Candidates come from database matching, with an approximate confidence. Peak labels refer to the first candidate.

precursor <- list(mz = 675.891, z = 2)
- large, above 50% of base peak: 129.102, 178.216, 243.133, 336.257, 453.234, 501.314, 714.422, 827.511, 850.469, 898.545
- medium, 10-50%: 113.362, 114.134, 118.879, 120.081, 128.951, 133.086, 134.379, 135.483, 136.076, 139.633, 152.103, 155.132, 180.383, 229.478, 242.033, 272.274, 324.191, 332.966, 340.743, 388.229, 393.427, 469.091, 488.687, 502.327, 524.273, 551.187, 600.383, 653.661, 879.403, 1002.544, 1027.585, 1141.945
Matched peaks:
ion	m/z
internal LE	243.13
b3	324.19
y3	388.23
b4	453.23
y4	501.31
b5	524.27
y5	600.38
y6	714.42
y7	827.51
b8	850.47
y8	898.55
y9	1027.59
Putative peptide: (pyro)-QVLEALNVLVNR (99%)
PTMs: cyclisation to pyroglutamate on the N-terminus; Calculated monoisotopic mass: 1349.7667 Da; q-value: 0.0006; Measured neutral mass: 1349.767 Da

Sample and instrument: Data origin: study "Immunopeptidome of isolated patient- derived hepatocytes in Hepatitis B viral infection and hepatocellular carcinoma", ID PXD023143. The sample analysed here came from Homo sapiens. Experimental condition: extract: HLA-I bound peptides (immunoprecipitation). These are peptides measured without any protease digest. Recorded with HCD fragmentation (instrument: Orbitrap Fusion Lumos).